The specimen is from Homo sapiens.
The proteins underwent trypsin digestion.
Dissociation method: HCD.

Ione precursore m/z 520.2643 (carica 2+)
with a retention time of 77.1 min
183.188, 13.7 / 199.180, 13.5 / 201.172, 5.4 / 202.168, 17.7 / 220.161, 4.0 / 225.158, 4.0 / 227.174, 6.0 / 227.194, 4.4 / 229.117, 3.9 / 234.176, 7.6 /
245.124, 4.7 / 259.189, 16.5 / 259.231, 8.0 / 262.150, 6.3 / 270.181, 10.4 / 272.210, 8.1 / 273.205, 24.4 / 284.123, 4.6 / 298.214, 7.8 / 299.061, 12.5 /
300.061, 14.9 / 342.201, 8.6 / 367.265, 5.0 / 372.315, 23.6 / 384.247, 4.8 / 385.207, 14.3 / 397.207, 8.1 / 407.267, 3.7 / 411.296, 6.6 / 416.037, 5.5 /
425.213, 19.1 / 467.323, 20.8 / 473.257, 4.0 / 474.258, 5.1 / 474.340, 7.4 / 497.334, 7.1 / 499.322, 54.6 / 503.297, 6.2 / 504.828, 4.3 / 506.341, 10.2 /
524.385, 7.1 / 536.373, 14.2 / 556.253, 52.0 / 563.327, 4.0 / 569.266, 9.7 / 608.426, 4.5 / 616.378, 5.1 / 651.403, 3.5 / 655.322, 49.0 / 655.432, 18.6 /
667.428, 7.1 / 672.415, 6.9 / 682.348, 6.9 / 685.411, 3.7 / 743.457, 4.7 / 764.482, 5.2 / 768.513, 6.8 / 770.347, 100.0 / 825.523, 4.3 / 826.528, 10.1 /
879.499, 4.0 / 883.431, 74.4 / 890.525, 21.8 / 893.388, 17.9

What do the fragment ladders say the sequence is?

The precursor sits at m/z 520.2643 with charge 2+, so the neutral mass is 1038.514 Da.

y ions in order from the C-terminus, measured from water plus a proton (19.018):
y2 262.150: +243.132 = possibly D + K, or R + S
y3 425.213: +163.063 = Y
y4 556.253: +131.040 = M
y5 655.322: +99.069 = V
y6 770.347: +115.025 = D
y7 883.431: +113.084 = L/I
Remaining mass between the last y ion and MH+: 156.09 = possibly R, or G + V

b ions: N-terminus first, starting mass one proton (1.007):
b2 270.181: +269.174 = possibly L/I + R
b3 385.207: +115.026 = D

That gives [156.09]LDVMY[243.132]; these steps do not settle the rest. I and L are not distinguished.

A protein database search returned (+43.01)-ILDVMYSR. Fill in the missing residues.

(+43.01)-I accounts for the 156.09 gap (calc. 156.090).
SR accounts for the 243.132 gap (calc. 243.133).
Whole peptide: calculated 1038.517 Da, measured 1038.514.

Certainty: very high, 99%
Assignments: 262.150 is y2, 425.213 is y3, 556.253 is y4, 655.322 is y5, 770.347 is y6, 883.431 is y7, 270.181 is b2, 385.207 is b3, 245.124 is y2-NH3